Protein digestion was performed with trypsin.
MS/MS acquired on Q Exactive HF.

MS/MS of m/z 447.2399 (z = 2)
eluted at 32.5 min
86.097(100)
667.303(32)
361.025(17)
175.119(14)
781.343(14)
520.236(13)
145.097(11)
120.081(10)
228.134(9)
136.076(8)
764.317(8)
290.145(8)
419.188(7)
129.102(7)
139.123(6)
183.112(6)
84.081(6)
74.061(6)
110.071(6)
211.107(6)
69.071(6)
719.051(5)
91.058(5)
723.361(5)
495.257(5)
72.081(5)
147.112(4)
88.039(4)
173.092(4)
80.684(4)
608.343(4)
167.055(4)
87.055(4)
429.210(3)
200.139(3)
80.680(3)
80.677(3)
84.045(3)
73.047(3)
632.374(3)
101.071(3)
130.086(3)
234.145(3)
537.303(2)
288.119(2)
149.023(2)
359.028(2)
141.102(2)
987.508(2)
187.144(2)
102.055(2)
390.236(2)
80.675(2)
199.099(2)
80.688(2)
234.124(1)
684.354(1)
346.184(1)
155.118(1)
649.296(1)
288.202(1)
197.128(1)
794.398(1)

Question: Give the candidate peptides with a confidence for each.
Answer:
1. INEFGVSK, probability 0.99

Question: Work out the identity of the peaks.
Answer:
m/z 72.081: immonium V
m/z 84.045: immonium E-H2O
m/z 84.081: immonium K-NH3
m/z 86.097: immonium L/I
m/z 87.055: immonium N
m/z 102.055: immonium E
m/z 120.081: immonium F
m/z 129.102: y1-H2O
m/z 130.086: y1-NH3
m/z 147.112: y1
m/z 200.139: a2
m/z 211.107: b2-NH3
m/z 228.134: b2
m/z 234.145: y2
m/z 390.236: y4
m/z 537.303: y5
Probably mixed in: INFTEDR (2+), giving y1 175.119, y2 290.145, y3 419.188, y4 520.236, y5 667.303, y6 781.343